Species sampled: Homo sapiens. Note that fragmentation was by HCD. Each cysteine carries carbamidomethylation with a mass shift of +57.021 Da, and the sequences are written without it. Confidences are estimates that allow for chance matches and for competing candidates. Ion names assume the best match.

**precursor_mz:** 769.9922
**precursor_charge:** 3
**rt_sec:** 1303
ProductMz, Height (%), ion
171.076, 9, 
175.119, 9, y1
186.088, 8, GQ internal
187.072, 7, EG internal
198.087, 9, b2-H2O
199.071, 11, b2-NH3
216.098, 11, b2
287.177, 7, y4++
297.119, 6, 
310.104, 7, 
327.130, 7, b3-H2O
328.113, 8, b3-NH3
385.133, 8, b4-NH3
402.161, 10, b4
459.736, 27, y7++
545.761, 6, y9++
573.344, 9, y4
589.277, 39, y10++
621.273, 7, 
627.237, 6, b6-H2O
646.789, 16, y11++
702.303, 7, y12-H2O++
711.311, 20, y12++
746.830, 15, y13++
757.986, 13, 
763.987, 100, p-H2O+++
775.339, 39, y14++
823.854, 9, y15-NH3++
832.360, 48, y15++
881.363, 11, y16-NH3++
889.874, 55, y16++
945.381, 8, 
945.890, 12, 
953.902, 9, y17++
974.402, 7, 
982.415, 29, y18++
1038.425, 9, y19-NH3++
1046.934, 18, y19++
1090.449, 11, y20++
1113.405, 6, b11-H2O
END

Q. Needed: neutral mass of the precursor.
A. 2306.955 Da [(m/z − 1.00728) × 3].

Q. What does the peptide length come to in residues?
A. Length: 21 residues.

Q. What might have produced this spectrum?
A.
* QSEGQDNGAEDSGDTEDELRR [confident, 99%]

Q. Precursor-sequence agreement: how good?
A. Computed m/z 769.9900, giving +2.8 ppm error.

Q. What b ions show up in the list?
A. b2 and b4.

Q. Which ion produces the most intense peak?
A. m/z 763.987 is labelled p-H2O+++, which refers to the whole peptide after loss of water.

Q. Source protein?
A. DNA repair protein XRCC1 (XRCC1, P18887), residues 474 to 494.